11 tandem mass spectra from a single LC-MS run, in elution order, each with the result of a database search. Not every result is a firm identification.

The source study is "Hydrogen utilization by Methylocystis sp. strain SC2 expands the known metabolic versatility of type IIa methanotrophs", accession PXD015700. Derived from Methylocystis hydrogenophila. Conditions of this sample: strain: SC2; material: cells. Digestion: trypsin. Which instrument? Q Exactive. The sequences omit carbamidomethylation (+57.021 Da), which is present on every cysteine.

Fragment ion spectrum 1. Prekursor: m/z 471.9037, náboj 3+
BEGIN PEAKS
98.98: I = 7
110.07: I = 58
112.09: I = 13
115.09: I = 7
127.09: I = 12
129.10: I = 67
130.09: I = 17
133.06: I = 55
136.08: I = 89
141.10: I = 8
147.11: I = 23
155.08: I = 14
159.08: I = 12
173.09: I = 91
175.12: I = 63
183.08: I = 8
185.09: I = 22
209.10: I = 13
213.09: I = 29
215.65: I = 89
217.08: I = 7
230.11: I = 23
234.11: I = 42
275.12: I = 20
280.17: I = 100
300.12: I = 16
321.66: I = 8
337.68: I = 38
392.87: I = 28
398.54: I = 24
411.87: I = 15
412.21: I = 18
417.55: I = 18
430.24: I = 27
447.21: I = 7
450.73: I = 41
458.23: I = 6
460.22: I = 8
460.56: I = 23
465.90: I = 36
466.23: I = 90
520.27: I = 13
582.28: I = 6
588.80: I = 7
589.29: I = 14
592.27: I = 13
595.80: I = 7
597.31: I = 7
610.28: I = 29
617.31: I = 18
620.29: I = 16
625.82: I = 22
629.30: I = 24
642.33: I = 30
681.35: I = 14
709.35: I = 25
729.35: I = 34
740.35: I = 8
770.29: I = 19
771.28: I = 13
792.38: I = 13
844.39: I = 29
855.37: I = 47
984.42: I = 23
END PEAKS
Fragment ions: no assignments
Likeliest peptide: no reliable match

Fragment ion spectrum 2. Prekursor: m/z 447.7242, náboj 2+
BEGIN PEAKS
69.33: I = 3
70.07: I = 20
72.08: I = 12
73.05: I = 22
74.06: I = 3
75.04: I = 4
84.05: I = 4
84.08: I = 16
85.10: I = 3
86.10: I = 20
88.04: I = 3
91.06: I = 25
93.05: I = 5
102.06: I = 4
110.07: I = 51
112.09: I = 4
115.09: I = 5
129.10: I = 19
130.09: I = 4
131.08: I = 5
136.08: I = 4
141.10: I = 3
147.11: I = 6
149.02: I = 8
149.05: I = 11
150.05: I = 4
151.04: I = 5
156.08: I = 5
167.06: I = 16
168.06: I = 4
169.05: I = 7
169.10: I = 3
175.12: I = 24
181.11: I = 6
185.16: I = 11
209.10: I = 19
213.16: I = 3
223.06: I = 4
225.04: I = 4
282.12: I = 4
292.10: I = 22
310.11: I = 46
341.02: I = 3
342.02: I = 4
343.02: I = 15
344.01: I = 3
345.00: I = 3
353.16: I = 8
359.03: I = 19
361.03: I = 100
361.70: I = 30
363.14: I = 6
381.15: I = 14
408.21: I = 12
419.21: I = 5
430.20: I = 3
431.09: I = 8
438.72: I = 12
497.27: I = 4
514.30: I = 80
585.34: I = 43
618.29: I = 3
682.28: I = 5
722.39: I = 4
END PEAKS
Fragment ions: no assignments
Likeliest peptide: no confident match

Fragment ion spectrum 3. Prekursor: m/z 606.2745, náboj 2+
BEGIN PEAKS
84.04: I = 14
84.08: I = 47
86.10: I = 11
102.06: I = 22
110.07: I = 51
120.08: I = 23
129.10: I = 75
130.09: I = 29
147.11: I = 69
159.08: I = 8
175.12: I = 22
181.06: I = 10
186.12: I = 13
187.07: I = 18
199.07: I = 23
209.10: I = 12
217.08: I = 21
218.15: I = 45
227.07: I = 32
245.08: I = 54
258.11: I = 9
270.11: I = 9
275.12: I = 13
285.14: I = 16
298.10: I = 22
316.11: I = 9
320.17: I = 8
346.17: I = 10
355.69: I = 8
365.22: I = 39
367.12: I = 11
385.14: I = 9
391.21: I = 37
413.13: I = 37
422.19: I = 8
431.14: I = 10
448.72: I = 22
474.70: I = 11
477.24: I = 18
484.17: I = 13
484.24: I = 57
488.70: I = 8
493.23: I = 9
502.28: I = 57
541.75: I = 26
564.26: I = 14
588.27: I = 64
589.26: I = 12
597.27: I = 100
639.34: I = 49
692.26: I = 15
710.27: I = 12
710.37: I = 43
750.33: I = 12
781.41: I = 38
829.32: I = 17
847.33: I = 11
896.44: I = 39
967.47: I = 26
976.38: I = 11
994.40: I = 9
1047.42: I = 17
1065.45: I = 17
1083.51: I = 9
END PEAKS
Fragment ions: no assignments
Likeliest peptide: no peptide assigned

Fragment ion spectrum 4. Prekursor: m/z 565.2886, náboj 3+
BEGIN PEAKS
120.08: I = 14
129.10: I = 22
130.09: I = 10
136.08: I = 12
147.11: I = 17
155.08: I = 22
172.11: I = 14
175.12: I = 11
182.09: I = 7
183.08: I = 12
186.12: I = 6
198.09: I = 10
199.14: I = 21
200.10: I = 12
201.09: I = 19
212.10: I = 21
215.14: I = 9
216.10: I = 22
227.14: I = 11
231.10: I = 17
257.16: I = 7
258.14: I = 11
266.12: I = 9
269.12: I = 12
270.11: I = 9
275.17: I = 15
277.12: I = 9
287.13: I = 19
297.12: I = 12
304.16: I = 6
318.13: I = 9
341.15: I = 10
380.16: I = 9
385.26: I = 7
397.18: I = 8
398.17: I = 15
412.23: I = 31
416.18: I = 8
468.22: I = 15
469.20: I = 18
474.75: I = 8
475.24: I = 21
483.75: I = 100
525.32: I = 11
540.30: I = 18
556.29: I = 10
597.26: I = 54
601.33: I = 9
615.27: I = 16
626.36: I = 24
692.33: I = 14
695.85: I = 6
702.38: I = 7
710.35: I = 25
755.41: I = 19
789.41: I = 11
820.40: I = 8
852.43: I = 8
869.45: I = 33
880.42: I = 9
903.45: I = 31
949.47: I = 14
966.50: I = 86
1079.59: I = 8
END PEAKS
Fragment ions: 147.11 is y1, 275.17 is y2, 412.23 is y3, 525.32 is y4, 755.41 is y6, 869.45 is y7, 966.50 is y8, 483.75 is y8 2+, 1079.59 is y9, 540.30 is y9 2+, 200.10 is b2, 287.13 is b3, 615.27 is b6, 710.35 is b13 2+, 129.10 is y1-H2O, 130.09 is y1-NH3, 257.16 is y2-H2O, 258.14 is y2-NH3, 949.47 is y8-NH3, 474.75 is y8-H2O 2+, 475.24 is y8-NH3 2+, 695.85 is y12-NH3 2+, 182.09 is b2-H2O, 183.08 is b2-NH3, 269.12 is b3-H2O, 270.11 is b3-NH3, 398.17 is b4-NH3, 468.22 is b5-H2O, 469.20 is b5-NH3, 597.26 is b6-H2O, 172.11 is a2, 198.09 is int SQ-H2O, 201.09 is int AE, 212.10 is int PN, 216.10 is int SQ, 231.10 is int E[Methyl]S, 266.12 is int HQ, 416.18 is int SQAE, 692.33 is int PNE[Methyl]SIH
Likeliest peptide: QASQAELPNE[Methyl]SIHQK (prob. 0.45)

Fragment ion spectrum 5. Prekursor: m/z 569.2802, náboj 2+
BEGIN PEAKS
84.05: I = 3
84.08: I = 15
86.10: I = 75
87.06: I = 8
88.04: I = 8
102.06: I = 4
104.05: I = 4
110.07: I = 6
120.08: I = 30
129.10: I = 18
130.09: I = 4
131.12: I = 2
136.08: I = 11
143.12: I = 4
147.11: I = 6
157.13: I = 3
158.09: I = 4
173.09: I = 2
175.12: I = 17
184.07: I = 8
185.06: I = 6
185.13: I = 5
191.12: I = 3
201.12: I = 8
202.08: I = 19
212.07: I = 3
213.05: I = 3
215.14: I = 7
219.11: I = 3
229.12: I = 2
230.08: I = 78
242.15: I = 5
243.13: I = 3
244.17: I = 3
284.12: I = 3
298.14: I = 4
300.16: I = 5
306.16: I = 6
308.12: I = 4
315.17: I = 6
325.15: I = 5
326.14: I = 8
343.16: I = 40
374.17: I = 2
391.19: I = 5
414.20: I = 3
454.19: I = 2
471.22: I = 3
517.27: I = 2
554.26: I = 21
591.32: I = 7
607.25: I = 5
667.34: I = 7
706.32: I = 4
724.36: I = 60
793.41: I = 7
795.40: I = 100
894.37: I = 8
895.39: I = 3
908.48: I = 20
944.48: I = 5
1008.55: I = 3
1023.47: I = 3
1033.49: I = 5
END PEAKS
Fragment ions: no assignments
Likeliest peptide: no confident match

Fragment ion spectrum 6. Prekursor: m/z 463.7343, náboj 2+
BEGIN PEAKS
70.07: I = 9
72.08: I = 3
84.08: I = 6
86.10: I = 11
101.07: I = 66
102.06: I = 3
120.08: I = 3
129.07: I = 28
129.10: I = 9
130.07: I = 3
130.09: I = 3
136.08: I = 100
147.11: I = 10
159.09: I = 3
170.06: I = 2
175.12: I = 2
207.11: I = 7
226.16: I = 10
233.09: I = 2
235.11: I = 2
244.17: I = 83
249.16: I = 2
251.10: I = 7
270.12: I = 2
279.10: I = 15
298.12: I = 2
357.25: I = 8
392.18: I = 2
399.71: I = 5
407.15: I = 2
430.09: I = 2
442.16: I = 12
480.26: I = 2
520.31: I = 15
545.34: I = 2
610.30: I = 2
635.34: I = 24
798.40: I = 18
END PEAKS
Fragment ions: 147.11 is y1, 244.17 is y2, 357.25 is y3, 520.31 is y4, 635.34 is y5, 798.40 is y6, 399.71 is y6 2+, 129.07 is b2, 407.15 is b4, 129.10 is y1-H2O, 130.09 is y1-NH3, 226.16 is y2-H2O, 101.07 is a2, 207.11 is int AY-CO, 235.11 is int AY, 251.10 is int YD-CO, 279.10 is int YD, 392.18 is int DYL, 442.16 is int YDY, 70.07 is imm(P), 84.08 is imm(K-NH3), 86.10 is imm(L/I), 136.08 is imm(Y)
Likeliest peptide: GAYDYLPK (prob. 0.99)
Formula: C44H63N9O13

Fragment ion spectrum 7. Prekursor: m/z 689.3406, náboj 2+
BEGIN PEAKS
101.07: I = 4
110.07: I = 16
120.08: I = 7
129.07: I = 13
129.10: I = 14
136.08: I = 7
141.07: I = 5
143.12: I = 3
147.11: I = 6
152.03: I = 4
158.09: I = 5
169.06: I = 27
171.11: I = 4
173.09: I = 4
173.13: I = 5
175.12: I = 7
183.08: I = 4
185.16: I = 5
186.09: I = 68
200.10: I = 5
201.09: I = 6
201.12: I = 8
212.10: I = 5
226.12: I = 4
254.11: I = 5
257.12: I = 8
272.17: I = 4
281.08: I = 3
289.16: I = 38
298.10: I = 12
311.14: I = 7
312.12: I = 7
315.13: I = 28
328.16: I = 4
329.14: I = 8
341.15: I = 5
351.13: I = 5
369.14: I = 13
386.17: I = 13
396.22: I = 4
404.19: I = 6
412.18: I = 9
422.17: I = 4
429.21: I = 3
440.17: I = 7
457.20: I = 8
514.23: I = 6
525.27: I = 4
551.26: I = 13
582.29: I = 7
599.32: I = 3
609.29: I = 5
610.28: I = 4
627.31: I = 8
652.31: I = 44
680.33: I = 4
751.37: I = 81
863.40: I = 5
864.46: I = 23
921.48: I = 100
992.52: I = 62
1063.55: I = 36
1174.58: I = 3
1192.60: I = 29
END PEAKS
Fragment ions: no assignments
Likeliest peptide: no reliable match

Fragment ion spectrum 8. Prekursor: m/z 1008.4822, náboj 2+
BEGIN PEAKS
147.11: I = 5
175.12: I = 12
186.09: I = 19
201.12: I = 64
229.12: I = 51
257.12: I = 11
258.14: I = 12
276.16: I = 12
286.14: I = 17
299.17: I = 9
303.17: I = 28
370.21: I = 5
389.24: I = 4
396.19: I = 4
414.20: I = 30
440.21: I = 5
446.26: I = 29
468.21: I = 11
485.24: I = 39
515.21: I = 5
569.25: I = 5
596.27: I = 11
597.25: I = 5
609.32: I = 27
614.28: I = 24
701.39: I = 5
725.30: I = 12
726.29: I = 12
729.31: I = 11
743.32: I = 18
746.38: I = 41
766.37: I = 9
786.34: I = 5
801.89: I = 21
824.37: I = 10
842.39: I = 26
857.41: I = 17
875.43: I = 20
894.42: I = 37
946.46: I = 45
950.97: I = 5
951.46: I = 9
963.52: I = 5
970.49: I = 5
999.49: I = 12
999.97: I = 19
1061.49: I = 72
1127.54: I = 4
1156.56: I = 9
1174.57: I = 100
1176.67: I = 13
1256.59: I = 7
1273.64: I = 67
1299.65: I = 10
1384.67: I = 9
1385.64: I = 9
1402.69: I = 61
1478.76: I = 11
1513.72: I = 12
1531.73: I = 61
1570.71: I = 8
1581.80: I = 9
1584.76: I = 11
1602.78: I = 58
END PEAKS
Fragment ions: 147.11 is y1, 276.16 is y2, 389.24 is y3, 446.26 is y4, 746.38 is y6, 875.43 is y7, 946.46 is y8, 1061.49 is y9, 1174.57 is y10, 1273.64 is y11, 1402.69 is y12, 1531.73 is y13, 766.37 is y13 2+, 1602.78 is y14, 801.89 is y14 2+, 894.42 is y16 2+, 950.97 is y17 2+, 229.12 is b2, 286.14 is b3, 414.20 is b4, 485.24 is b5, 614.28 is b6, 743.32 is b7, 842.39 is b8, 1570.71 is b14, 857.41 is y7-H2O, 1156.56 is y10-H2O, 1384.67 is y12-H2O, 1513.72 is y13-H2O, 1584.76 is y14-H2O, 396.19 is b4-H2O, 468.21 is b5-NH3, 596.27 is b6-H2O, 597.25 is b6-NH3, 725.30 is b7-H2O, 726.29 is b7-NH3, 824.37 is b8-H2O, 201.12 is a2, 258.14 is a3, 999.97 is precursor-NH3 2+, 186.09 is int GQ, 257.12 is int GQA, 299.17 is int LGQ, 370.21 is int LGQA
Likeliest peptide: DLGQAEEVLDAEH[Oxidation]FGLEK (prob. 0.25)

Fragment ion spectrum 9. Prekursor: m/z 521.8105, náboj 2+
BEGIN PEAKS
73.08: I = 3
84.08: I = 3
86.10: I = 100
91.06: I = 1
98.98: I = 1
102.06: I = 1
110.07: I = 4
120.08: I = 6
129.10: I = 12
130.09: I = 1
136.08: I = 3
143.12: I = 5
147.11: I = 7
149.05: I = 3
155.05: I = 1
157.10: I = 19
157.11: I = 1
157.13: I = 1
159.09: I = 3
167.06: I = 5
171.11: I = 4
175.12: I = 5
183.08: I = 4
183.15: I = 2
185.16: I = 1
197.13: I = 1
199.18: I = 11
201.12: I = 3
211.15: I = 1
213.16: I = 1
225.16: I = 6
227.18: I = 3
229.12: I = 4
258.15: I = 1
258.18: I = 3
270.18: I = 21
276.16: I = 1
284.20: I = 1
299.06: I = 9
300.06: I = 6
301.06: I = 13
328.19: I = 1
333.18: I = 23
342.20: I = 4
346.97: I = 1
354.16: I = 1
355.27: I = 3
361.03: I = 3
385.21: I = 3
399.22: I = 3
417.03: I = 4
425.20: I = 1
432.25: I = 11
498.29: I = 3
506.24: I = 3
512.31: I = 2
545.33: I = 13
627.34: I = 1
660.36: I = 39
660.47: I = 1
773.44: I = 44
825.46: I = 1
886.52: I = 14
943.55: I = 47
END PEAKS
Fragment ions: no assignments
Likeliest peptide: not identified

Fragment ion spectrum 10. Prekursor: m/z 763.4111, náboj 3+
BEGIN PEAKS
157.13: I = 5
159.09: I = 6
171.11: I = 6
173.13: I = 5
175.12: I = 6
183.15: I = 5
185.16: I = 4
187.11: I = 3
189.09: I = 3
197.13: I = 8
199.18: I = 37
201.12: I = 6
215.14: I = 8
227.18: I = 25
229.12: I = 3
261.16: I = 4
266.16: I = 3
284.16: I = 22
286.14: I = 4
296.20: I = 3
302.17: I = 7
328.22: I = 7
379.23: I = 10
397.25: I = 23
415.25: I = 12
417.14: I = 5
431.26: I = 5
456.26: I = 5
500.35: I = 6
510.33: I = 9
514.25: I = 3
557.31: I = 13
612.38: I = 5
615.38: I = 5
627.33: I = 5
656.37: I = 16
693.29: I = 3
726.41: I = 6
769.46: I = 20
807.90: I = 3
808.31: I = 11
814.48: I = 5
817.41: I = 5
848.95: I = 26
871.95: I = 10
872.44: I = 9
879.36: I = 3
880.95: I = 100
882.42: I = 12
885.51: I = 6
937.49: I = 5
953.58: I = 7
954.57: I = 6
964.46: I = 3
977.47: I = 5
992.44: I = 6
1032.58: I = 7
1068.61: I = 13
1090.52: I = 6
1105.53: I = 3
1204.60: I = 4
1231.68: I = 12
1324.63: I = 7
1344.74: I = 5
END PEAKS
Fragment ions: 261.16 is y2, 431.26 is y4, 615.38 is y6, 814.48 is y8, 885.51 is y9, 1032.58 is y10, 171.11 is b2, 286.14 is b3, 514.25 is b5, 627.33 is b6, 726.41 is y7-NH3
Likeliest peptide: VADLDLIEANEAFAAQALAVNK picked at isotope +2 (prob. 0.85)
Formula: C101H164N26O34

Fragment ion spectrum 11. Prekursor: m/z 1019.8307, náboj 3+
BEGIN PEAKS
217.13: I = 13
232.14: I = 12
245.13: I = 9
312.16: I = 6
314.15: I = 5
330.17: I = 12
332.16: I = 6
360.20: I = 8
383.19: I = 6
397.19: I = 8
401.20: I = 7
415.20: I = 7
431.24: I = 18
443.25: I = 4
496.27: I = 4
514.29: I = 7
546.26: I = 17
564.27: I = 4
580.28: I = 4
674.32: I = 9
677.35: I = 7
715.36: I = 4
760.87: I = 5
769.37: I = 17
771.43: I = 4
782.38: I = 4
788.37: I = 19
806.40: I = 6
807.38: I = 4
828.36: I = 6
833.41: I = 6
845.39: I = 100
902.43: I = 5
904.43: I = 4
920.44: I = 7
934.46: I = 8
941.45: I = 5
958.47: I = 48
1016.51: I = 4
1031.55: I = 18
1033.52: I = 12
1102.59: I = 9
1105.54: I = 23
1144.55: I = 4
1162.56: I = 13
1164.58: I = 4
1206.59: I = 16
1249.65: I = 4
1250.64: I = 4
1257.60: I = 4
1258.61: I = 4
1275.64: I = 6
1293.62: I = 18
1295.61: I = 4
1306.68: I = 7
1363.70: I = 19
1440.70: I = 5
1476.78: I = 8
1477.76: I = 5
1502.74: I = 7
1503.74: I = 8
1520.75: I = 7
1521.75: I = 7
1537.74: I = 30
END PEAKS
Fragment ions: 232.14 is y2, 360.20 is y3, 431.24 is y4, 546.26 is y5, 674.32 is y6, 788.37 is y7, 845.39 is y8, 958.47 is y9, 1105.54 is y10, 1206.59 is y11, 1293.62 is y12, 1440.70 is y13, 1537.74 is y14, 769.37 is y14 2+, 330.17 is b3, 443.25 is b4, 514.29 is b5, 677.35 is b6, 806.40 is b7, 934.46 is b8, 1033.52 is b9, 1162.56 is b10, 1275.64 is b11, 1520.75 is b14, 828.36 is y8-NH3, 941.45 is y9-NH3, 760.87 is y14-NH3 2+, 312.16 is b3-H2O, 496.27 is b5-H2O, 1144.55 is b10-H2O, 1258.61 is b11-NH3, 1502.74 is b14-H2O, 217.13 is int PF-CO, 245.13 is int PF, 332.16 is int PFS, 401.20 is int SELA, 580.28 is int PFSTF, 1503.74 is b14-H2O isotope, 1521.75 is b14 isotope
Likeliest peptide: LSELAYEQVELSGTPFSTFIGNQDAQGR (prob. 0.99)
Formula: C134H205N35O47